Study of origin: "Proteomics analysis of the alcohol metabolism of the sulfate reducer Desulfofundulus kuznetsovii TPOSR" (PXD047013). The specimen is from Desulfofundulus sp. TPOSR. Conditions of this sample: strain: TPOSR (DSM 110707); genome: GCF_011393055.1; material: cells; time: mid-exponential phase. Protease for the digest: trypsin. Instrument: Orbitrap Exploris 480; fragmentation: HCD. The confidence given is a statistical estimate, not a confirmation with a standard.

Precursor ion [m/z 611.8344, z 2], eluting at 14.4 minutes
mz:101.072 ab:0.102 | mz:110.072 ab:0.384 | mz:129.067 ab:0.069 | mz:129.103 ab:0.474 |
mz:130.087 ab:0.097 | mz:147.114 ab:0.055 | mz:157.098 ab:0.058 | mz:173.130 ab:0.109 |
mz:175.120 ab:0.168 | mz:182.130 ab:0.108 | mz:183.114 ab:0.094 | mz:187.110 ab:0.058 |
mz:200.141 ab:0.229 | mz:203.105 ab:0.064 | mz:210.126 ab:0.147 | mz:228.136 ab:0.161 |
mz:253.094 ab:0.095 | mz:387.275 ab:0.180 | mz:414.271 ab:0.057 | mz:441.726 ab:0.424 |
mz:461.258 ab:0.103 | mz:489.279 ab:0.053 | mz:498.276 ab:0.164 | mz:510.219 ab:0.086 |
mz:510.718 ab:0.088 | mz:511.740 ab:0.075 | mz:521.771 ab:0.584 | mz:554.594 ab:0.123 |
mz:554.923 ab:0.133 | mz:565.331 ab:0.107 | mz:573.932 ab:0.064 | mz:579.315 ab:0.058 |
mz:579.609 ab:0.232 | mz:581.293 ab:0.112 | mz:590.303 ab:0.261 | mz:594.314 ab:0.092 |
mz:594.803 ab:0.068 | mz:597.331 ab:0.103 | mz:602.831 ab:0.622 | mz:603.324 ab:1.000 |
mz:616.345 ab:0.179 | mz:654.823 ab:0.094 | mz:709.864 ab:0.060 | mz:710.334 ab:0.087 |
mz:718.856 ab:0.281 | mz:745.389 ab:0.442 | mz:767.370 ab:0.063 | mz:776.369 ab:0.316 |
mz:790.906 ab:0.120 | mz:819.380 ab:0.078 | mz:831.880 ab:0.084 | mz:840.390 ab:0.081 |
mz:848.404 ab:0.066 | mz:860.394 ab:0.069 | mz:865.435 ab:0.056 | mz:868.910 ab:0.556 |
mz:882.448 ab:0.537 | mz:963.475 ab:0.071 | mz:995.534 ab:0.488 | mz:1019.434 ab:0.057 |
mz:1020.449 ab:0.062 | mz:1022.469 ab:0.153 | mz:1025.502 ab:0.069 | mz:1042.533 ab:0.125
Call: QVLHENDLVR
Assignment confidence: very high
Not ruled out: none
Modified residues: none; Error: +6.3 ppm; Explained intensity: 49%; Bond coverage: 6 of 9; From protein: Heterodisulfide reductase subunit B (SAMN02745219_01634, A0A1M6G5B7); Observed mass: 1221.654 Da; Specificity: one end was not made by the enzyme
Fragment annotation:
175.120 y1
387.275 y3
616.345 y5
745.389 y6
882.448 y7
441.726 y7 2+
995.534 y8
498.276 y8 2+
228.136 b2
210.126 b2-H2O
461.258 b4-NH3
590.303 b5-NH3
101.072 a1
200.141 a2
602.831 precursor-H2O 2+
603.324 precursor-NH3 2+
110.072 H immonium